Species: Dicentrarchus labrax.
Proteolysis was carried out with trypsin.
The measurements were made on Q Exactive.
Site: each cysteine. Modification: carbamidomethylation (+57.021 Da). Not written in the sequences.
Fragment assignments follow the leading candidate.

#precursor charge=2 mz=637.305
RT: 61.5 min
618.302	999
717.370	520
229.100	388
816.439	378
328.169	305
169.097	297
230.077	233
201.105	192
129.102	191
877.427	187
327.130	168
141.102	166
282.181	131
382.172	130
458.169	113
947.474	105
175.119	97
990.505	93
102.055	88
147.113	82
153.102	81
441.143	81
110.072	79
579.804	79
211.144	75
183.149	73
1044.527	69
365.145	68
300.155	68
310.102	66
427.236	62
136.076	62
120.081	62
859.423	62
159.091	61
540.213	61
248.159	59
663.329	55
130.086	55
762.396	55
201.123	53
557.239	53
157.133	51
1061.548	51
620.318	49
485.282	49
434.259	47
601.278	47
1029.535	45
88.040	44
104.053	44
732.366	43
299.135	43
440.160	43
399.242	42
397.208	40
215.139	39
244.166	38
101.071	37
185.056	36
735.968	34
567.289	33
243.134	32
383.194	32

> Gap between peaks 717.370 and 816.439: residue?
Subtraction gives 99.069, which matches the residue mass of valine (V) (99.068).

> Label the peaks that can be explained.
175.119 -> y1 +R | 618.302 -> y5 | 717.370 -> y6 +V | 816.439 -> y7 +V | 947.474 -> y8 +M | 1044.527 -> y9 +P | 230.077 -> b2 +DN | 327.130 -> b3 +P | 458.169 -> b4 +M | 557.239 -> b5 +V | 601.278 -> y5-NH3 | 310.102 -> b3-NH3 | 440.160 -> b4-H2O | 441.143 -> b4-NH3 | 540.213 -> b5-NH3 | 88.040 -> a1 | 299.135 -> a3 | 201.105 -> internal-PM-CO | 229.100 -> internal-PM | 328.169 -> internal-PMV | 427.236 -> internal-PMVV | 104.053 -> Imm-M

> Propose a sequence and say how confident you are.
DNPMVVPVCSR
Conf.: 0.99

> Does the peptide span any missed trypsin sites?
No site was missed.